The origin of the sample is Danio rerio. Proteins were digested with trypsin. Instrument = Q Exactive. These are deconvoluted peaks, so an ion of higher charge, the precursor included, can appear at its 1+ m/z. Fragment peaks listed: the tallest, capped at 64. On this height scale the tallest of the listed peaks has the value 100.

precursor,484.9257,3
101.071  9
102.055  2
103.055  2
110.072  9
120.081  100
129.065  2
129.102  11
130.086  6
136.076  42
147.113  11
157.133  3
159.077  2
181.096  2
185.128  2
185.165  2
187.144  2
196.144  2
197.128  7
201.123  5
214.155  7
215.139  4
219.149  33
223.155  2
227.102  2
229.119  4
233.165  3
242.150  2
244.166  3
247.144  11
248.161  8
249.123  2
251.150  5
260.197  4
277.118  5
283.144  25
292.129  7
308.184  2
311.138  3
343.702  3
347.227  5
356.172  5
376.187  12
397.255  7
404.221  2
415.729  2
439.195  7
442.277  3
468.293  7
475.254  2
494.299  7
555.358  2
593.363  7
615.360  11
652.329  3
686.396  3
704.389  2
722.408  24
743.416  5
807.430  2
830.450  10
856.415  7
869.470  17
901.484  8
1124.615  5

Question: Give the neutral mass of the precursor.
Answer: 1451.755 Da, found by subtracting 1.00728 from the m/z and multiplying the difference by 3.

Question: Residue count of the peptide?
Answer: 13 residues in total.

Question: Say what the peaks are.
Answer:
m/z 147.113: y1 +K
m/z 260.197: y2 +I
m/z 397.255: y3 +H
m/z 468.293: y4 +A
m/z 615.360: y5 +F
m/z 308.184: y5++
m/z 686.396: y6 +A
m/z 343.702: y6++
m/z 743.416: y7 +G
m/z 830.450: y8 +S
m/z 415.729: y8++
m/z 901.484: y9 +A
m/z 311.138: b2 +FY
m/z 439.195: b3 +Q
m/z 129.102: y1-H2O
m/z 130.086: y1-NH3
m/z 1124.615: y11-H2O
m/z 283.144: a2
m/z 129.065: int. GA
m/z 157.133: int. LA-CO
m/z 159.077: int. AS
m/z 185.128: int. LA
m/z 214.155: int. QL-CO
m/z 223.155: int. HI-CO
m/z 242.150: int. QL
m/z 251.150: int. HI
m/z 292.129: int. YQ
m/z 356.172: int. FAH
m/z 101.071: immonium Q
m/z 110.072: immonium H
m/z 120.081: immonium F
m/z 136.076: immonium Y

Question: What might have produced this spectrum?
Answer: FYQLASGAFAHIK, very strong, 99%